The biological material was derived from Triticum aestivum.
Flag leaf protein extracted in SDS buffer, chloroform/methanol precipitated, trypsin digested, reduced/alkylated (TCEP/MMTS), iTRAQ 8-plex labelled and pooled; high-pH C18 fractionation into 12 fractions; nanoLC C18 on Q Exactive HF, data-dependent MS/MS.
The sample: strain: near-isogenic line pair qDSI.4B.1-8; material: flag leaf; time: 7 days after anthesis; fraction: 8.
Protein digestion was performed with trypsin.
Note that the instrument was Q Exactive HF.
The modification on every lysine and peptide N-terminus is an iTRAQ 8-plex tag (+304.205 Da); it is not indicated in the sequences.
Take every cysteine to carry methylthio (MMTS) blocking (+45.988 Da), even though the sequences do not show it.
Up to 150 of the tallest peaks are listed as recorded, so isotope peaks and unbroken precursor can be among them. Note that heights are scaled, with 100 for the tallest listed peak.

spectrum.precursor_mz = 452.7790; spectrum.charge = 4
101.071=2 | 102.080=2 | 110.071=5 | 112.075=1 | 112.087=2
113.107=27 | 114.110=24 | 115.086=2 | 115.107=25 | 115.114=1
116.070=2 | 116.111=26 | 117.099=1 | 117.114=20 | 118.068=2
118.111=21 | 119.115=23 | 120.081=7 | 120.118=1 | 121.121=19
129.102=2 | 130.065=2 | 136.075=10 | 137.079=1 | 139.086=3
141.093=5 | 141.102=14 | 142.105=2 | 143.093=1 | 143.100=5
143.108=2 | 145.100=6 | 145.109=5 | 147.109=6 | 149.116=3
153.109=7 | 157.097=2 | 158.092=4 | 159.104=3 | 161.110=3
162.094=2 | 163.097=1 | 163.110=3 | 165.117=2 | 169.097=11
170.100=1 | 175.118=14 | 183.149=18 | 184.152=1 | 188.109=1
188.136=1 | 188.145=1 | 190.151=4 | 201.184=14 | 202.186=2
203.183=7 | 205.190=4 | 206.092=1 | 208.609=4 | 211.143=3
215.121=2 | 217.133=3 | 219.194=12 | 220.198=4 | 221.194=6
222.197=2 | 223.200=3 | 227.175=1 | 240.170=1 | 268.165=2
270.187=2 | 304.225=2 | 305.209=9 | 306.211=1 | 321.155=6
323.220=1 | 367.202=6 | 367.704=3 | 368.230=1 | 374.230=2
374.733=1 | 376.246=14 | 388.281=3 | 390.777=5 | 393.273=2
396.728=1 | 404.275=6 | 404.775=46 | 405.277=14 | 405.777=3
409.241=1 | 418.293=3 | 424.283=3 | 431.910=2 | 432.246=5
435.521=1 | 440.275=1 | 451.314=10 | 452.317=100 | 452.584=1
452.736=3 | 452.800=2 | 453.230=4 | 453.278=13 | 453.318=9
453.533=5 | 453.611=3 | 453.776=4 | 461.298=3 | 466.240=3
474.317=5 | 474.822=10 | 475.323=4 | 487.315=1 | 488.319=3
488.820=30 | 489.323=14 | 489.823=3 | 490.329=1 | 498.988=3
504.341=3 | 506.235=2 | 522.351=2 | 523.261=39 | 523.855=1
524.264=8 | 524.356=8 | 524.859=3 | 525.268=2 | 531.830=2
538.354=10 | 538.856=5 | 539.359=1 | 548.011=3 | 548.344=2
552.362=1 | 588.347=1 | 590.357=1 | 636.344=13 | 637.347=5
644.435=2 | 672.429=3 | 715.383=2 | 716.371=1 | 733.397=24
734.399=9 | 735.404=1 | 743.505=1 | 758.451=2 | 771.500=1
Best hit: AKPAVPIGGAYR
Confidence in the match: 0.99
Formula: C69[13C]14H138N22[15N]2O20; Monoisotopic mass: 1807.0930 Da; Precursor error: -3.4 ppm; Bond coverage: 8 of 11; Measured neutral mass: 1807.087 Da
Fragment assignments: y1 at 175.118, y4 at 466.240, y5 at 523.261, y6 at 636.344, y7 at 733.397, y7++ at 367.202, b1 at 376.246, b2++ at 404.775, b4++ at 488.820, b5++ at 538.354, y1-NH3 at 158.092, y2-NH3 at 321.155, y5-NH3 at 506.235, y7-NH3 at 716.371, int PA-CO at 141.102, int PA at 169.097, int PI-CO at 183.149, int PI at 211.143, int PAV at 268.165, immonium R-NH3 at 112.087, immonium Y at 136.075, intact tag at 305.209, reporter at 113.107, reporter at 114.110, reporter at 115.107, reporter at 115.114, reporter at 116.111, reporter at 117.114, reporter at 118.111, reporter at 119.115, reporter at 120.118, reporter at 121.121, immonium Y iso1 at 137.079, int PA-CO iso1 at 142.105, int PA iso1 at 170.100, int PI-CO iso1 at 184.152, intact tag iso1 at 306.211, y7++ iso1 at 367.704, b2++ iso1 at 405.277, b2++ iso2 at 405.777, b4++ iso1 at 489.323, b4++ iso2 at 489.823, b4++ iso3 at 490.329, y5 iso1 at 524.264, y5 iso2 at 525.268, b5++ iso1 at 538.856, b5++ iso2 at 539.359, y6 iso1 at 637.347, y7 iso1 at 734.399, y7 iso2 at 735.404